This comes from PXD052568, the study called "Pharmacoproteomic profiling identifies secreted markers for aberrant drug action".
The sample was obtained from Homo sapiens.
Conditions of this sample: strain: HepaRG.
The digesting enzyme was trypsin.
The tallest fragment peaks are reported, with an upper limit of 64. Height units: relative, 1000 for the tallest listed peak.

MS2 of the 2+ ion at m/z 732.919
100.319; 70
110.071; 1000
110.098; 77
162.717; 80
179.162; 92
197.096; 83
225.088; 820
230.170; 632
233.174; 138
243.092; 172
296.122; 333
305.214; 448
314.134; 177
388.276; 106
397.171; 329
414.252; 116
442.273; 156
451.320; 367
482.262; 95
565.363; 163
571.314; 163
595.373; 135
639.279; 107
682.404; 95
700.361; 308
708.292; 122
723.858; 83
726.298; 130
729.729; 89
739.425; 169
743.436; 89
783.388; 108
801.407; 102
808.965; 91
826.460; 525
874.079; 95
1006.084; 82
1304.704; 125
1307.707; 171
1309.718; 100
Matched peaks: 451.320 (y1), 565.363 (y2), 442.273 (b1), 571.314 (b2), 700.361 (b3), 801.407 (b4), 110.071 (H immonium), 305.214 (tag ion)
Proposed peptides:
  [TMTpro]-HEETVNK[TMTpro] - 0.98
Monoisotopic mass: 1463.8229 Da; Bonds covered: 6 of 6; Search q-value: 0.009; Source protein: TATA element modulatory factor (TMF1, P82094); Position in protein: 177-183; Organism: Homo sapiens; Stretches of unproven order: none